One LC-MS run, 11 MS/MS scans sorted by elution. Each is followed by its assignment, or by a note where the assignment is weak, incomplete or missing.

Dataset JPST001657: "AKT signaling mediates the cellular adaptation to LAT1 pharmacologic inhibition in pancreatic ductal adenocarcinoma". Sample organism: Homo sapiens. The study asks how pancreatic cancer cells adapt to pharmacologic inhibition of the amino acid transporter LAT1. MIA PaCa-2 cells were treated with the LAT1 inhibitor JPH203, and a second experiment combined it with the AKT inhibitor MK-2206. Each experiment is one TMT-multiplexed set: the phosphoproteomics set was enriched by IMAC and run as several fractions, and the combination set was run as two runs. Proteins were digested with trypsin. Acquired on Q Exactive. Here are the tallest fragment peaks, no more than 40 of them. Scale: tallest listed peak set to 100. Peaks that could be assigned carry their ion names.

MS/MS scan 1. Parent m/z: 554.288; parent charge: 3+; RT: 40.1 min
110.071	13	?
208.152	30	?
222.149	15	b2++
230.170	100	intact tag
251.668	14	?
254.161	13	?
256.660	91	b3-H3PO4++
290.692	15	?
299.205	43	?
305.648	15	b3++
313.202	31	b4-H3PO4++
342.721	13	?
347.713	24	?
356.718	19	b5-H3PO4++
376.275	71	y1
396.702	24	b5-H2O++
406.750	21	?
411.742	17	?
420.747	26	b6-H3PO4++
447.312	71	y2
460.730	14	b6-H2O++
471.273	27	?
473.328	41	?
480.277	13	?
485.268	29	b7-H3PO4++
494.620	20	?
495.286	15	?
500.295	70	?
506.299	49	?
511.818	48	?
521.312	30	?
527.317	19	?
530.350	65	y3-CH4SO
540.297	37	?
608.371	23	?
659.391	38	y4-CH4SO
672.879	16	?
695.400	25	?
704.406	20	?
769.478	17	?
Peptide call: (+229.16)-RGS(+79.97)LSQEM(+15.99)AK(+229.16) (confidence 0.99)
Theoretical neutral mass: 1659.8421 Da
Taxon: Homo sapiens
Neutral mass: 1659.842 Da
Order taken from the database: R1-G2, L4-M8

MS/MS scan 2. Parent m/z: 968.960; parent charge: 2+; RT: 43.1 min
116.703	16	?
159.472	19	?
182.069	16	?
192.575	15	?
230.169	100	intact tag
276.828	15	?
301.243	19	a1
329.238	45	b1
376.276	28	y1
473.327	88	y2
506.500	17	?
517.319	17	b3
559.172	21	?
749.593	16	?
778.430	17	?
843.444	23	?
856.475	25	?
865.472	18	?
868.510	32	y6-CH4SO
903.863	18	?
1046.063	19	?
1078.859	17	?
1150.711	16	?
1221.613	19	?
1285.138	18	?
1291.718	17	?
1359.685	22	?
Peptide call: (+229.16)-VTSSM(+15.99)SS(+79.97)PSM(+15.99)QPK(+229.16) (confidence 0.30); or (+229.16)-VTSS(+79.97)M(+15.99)SSPSM(+15.99)QPK(+229.16) (confidence 0.20); or (+229.16)-VTSSM(+15.99)SSPS(+79.97)M(+15.99)QPK(+229.16) (confidence 0.15); or (+229.16)-VTSSM(+15.99)S(+79.97)SPSM(+15.99)QPK(+229.16) (confidence 0.15)
These differ only in where the modification sits.
Taxon: Homo sapiens
Neutral mass: 1935.905 Da

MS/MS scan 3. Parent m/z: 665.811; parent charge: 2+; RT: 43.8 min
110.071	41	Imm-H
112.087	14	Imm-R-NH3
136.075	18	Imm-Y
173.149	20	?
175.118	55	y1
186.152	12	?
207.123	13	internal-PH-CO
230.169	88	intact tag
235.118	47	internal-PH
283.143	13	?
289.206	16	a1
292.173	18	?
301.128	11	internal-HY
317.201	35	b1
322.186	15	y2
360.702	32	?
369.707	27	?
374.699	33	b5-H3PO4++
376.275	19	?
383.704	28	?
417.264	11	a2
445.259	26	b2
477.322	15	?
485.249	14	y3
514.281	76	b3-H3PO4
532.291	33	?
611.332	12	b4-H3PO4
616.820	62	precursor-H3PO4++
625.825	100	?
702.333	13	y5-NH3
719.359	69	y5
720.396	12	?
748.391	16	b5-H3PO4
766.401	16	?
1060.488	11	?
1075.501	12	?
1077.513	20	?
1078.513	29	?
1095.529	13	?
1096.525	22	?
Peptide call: (+229.16)-SQS(+79.97)PHYFR (confidence 0.99)
Theoretical neutral mass: 1329.6070 Da
Taxon: Homo sapiens
Neutral mass: 1329.607 Da
Order taken from the database: P4-H5

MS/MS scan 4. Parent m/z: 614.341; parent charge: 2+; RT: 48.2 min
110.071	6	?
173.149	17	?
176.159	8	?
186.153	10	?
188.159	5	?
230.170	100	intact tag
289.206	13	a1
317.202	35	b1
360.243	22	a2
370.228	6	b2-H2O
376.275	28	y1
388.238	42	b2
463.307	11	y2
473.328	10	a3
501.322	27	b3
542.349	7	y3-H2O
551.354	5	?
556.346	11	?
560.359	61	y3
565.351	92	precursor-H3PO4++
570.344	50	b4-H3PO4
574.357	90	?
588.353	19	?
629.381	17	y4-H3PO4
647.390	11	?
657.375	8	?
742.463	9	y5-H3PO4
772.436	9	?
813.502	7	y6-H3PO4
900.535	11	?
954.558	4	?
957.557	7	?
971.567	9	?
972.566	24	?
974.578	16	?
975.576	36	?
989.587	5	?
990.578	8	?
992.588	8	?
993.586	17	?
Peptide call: (+229.16)-SALS(+79.97)PSK(+229.16) (confidence 0.99)
Theoretical neutral mass: 1226.6677 Da
Neutral mass: 1226.667 Da
Order taken from the database: none

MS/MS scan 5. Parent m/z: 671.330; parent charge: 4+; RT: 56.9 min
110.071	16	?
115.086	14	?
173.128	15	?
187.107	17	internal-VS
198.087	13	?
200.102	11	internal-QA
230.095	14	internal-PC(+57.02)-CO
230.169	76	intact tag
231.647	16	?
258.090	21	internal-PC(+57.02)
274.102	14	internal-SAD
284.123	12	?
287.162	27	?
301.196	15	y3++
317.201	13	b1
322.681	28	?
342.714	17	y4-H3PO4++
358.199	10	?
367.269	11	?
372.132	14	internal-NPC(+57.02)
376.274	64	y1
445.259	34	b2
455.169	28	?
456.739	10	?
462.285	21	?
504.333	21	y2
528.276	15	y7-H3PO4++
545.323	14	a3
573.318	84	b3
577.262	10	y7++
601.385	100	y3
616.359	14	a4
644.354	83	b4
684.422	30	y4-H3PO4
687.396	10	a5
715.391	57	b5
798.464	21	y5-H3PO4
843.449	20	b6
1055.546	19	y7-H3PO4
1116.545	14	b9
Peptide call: (+229.16)-SQQAAQSADVSLNPC(+57.02)NT(+79.97)PQK(+229.16) (confidence 0.99)
Theoretical neutral mass: 2681.2886 Da
Taxon: Homo sapiens
Neutral mass: 2681.291 Da
Order taken from the database: S7-D9, V10-N13, P14-T17

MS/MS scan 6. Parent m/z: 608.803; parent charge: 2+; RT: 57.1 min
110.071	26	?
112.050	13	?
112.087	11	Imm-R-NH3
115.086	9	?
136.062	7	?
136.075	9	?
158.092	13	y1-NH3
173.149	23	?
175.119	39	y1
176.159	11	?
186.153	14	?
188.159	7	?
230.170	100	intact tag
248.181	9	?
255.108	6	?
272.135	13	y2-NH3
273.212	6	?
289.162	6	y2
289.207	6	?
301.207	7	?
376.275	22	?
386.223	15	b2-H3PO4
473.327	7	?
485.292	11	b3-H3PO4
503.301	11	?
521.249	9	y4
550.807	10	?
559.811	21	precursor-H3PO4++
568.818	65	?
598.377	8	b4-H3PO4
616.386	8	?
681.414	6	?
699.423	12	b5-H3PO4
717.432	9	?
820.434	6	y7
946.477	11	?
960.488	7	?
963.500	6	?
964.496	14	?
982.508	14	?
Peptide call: (+229.16)-S(+79.97)SVLTMNR (confidence 0.90); or (+229.16)-SS(+79.97)VLTMNR (confidence 0.05)
These differ only in where the modification sits.
Theoretical neutral mass: 1215.5886 Da
Taxon: Homo sapiens
Neutral mass: 1215.591 Da
Order taken from the database: S2-L4, T5-M6

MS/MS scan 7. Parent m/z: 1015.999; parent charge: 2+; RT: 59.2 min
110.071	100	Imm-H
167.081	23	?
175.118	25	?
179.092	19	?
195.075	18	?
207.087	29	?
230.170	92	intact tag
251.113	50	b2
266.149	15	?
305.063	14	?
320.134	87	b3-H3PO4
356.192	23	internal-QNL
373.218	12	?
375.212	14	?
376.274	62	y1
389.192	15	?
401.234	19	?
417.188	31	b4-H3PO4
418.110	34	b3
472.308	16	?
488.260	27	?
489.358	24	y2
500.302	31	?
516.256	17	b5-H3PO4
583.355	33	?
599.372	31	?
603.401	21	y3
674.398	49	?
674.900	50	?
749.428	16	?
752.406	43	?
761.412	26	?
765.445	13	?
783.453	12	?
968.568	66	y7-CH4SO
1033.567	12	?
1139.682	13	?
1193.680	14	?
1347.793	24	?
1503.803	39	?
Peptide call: (+42.01)-AHS(+79.97)PVQSGLPGM(+15.99)QNLK(+229.16) (confidence 0.90)
Theoretical neutral mass: 2029.9859 Da
Taxon: Homo sapiens
Neutral mass: 2029.983 Da
Order taken from the database: A1-H2, P4-Q13

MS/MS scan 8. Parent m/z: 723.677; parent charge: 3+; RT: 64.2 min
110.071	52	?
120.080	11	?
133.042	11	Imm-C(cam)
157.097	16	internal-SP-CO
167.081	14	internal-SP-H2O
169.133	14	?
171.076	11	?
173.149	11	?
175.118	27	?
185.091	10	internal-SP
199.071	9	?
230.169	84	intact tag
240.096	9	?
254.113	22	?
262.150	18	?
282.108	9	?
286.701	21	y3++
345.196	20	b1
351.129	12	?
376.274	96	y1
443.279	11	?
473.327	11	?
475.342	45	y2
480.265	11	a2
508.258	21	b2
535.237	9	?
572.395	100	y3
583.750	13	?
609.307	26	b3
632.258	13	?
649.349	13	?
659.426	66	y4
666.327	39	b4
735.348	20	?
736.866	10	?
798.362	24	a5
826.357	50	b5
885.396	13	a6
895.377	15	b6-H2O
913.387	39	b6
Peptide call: (+229.16)-DYTGC(+57.02)STS(+79.97)ESLSPVK(+229.16) (confidence 0.50); or (+229.16)-DYTGC(+57.02)STSES(+79.97)LSPVK(+229.16) (confidence 0.40); or (+229.16)-DYTGC(+57.02)ST(+79.97)SESLSPVK(+229.16) (confidence 0.05)
These differ only in where the modification sits.
Taxon: Homo sapiens
Neutral mass: 2168.009 Da

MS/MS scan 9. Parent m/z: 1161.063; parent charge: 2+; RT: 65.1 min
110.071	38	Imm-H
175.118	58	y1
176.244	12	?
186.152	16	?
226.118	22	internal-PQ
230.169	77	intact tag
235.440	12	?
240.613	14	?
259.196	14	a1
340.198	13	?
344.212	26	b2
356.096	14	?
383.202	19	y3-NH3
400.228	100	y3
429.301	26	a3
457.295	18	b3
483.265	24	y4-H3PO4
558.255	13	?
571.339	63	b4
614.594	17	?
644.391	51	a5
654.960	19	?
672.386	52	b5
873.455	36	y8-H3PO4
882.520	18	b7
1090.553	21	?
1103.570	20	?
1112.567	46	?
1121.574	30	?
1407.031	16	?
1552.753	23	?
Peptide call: (+229.16)-GGLNTPLHESDFSGVT(+79.97)PQR (confidence 0.95)
Theoretical neutral mass: 2320.1052 Da
Taxon: Homo sapiens
Neutral mass: 2320.111 Da
Order taken from the database: G1-G2, P6-L7, H8-T16, P17-Q18

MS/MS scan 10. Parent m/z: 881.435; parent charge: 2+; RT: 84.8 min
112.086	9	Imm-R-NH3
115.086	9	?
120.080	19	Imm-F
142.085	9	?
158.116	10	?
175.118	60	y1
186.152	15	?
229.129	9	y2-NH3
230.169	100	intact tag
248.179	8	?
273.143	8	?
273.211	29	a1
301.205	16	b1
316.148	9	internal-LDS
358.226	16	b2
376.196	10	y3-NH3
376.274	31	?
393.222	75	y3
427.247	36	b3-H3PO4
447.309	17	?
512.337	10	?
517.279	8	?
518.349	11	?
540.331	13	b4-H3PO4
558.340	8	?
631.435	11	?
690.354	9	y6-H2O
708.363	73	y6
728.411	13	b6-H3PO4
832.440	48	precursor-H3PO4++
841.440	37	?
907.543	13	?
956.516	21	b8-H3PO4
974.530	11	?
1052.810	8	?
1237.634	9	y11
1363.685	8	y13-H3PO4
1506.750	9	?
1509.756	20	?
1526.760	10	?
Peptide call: (+229.16)-AGS(+79.97)ISTLDSLDFAR (confidence 0.95)
Theoretical neutral mass: 1760.8549 Da
Taxon: Homo sapiens
Neutral mass: 1760.855 Da
Order taken from the database: I4-D8, S9-D11, F12-A13

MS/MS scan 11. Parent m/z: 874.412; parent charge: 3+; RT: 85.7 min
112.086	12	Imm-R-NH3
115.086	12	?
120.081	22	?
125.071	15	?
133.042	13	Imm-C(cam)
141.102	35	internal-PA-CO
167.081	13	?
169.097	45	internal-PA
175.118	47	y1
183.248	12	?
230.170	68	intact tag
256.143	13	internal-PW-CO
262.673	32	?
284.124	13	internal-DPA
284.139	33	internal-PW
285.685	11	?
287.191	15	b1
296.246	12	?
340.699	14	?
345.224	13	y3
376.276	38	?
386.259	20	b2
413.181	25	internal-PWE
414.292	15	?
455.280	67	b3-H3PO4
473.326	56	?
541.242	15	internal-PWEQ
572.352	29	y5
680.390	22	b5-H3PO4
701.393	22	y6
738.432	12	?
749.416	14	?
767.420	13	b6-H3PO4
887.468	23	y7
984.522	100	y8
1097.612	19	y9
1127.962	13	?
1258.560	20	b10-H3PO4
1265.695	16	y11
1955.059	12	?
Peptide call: (+229.16)-GVS(+79.97)PQSC(+57.02)SEDPALPWEQVAVR (confidence 0.99)
Theoretical neutral mass: 2620.2196 Da
Taxon: Homo sapiens
Neutral mass: 2620.214 Da
Order taken from the database: S3-D10, P11-A12, Q17-V18, A19-V20